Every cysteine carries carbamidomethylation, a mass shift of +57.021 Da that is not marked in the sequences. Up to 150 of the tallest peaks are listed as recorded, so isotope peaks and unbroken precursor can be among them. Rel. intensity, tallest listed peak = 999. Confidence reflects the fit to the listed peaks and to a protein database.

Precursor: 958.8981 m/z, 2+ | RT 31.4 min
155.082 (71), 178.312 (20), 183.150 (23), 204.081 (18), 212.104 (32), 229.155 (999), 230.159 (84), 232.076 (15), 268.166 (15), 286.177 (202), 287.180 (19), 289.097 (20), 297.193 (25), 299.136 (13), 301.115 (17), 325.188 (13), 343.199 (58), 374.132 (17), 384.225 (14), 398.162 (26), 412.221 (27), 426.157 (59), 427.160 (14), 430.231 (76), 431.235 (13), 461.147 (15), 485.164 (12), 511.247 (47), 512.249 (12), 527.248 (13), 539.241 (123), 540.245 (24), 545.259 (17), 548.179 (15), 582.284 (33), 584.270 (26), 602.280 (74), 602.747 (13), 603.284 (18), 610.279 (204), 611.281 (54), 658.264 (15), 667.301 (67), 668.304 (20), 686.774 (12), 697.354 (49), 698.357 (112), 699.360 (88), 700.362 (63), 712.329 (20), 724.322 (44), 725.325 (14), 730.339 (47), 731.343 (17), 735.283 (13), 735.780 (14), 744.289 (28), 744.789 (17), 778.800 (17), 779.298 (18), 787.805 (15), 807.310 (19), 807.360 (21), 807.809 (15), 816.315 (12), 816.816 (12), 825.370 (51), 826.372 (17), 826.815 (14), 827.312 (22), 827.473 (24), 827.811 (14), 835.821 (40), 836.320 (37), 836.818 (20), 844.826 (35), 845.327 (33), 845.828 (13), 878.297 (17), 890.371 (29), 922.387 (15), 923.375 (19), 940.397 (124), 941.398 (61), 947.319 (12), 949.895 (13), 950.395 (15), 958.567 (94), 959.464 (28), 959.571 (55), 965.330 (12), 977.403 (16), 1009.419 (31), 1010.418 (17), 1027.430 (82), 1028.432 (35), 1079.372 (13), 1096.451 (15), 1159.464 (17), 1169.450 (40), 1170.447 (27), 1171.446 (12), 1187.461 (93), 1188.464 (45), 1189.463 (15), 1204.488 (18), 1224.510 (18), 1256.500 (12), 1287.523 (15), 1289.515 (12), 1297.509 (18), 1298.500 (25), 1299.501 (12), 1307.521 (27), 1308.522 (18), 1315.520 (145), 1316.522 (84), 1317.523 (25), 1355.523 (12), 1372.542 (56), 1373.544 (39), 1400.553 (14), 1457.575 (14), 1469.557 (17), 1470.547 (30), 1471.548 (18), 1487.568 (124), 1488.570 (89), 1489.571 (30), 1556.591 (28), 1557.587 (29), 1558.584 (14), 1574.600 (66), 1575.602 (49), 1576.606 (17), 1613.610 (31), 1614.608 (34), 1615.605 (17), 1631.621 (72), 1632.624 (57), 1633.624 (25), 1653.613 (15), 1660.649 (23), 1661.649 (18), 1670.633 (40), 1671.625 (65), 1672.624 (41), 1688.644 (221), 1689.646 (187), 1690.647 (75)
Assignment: CAGHLAGGTDSCQGDSGGPL, 0.99
Mods: only the fixed ones
Molecular formula: C74H117N25O31S2
Matched intensity: 87%
From protein: Plasminogen (PLG, P00747)
Residues: 745-764
Peaks accounted for: y2 = 229.155, y3 = 286.177, y4 = 343.199, y5 = 430.231, y6 = 545.259, y7 = 602.280, y8 = 730.339, y9 = 890.371, y10 = 977.403, y14 = 1307.521, b2 = 232.076, b3 = 289.097, b4 = 426.157, b5 = 539.241, b6 = 610.279, b7 = 667.301, b8 = 724.322, b9 = 825.370, b10 = 940.397, b11 = 1027.430, b12 = 1187.461, b13 = 1315.520, b13++ = 658.264, b14 = 1372.542, b14++ = 686.774, b15 = 1487.568, b15++ = 744.289, b16 = 1574.600, b16++ = 787.805, b17 = 1631.621, b17++ = 816.315, b18 = 1688.644, b18++ = 844.826, y3-H2O = 268.166, y4-H2O = 325.188, y5-H2O = 412.221, y6-H2O = 527.248, y7-H2O = 584.270, y8-H2O = 712.329, y14-H2O = 1289.515, b9-H2O = 807.360, b10-H2O = 922.387, b11-H2O = 1009.419, b12-H2O = 1169.450, b13-H2O = 1297.509, b13-NH3 = 1298.500, b14-NH3 = 1355.523, b15-H2O = 1469.557, b15-NH3 = 1470.547, b15-H2O++ = 735.283, b15-NH3++ = 735.780, b16-H2O = 1556.591, b16-H2O++ = 778.800, b17-H2O = 1613.610, b17-NH3 = 1614.608, b17-H2O++ = 807.310, b18-H2O = 1670.633, b18-NH3 = 1671.625, b18-H2O++ = 835.821, a2 = 204.081, a4 = 398.162, a5 = 511.247, a6 = 582.284, a12 = 1159.464, a13 = 1287.523, a18 = 1660.649, p-H2O++ = 949.895, internal GP = 155.082, internal GGP = 212.104, internal SGGP = 299.136, internal QGD = 301.115, internal CQGD = 461.147, y2 M+1 = 230.159, y3 M+1 = 287.180, b4 M+1 = 427.160, y5 M+1 = 431.235, a5 M+1 = 512.249, b5 M+1 = 540.245, y7 M+1 = 603.284, b6 M+1 = 611.281, b7 M+1 = 668.304, b8 M+1 = 725.325, y8 M+1 = 731.343, b15++ M+1 = 744.789, b16-H2O++ M+1 = 779.298, b17-H2O++ M+1 = 807.809, b17++ M+1 = 816.816, b9 M+1 = 826.372, b18-H2O++ M+1 = 836.320, b18-H2O++ M+2 = 836.818, b18++ M+1 = 845.327, b18++ M+2 = 845.828, b10 M+1 = 941.398, p-H2O++ M+1 = 950.395, b11-H2O M+1 = 1010.418, b11 M+1 = 1028.432, b12-H2O M+1 = 1170.447, b12-H2O M+2 = 1171.446, b12 M+1 = 1188.464, b12 M+2 = 1189.463, b13-NH3 M+1 = 1299.501, y14 M+1 = 1308.522, b13 M+1 = 1316.522, b13 M+2 = 1317.523, b14 M+1 = 1373.544, b15-NH3 M+1 = 1471.548, b15 M+1 = 1488.570, b15 M+2 = 1489.571, b16-H2O M+1 = 1557.587, b16-H2O M+2 = 1558.584, b16 M+1 = 1575.602, b16 M+2 = 1576.606, b17-NH3 M+1 = 1615.605, b17 M+1 = 1632.624, b17 M+2 = 1633.624, a18 M+1 = 1661.649, b18-NH3 M+1 = 1672.624, b18 M+1 = 1689.646, b18 M+2 = 1690.647

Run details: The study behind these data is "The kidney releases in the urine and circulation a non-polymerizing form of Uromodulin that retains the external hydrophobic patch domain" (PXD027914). Taxonomy: Homo sapiens. Recorded for this sample: method: Orbitrap Fusion Lumos, chymotrypsin digest, EThcD. Peptides were generated by digestion with chymotrypsin. Precursors were fragmented using HCD.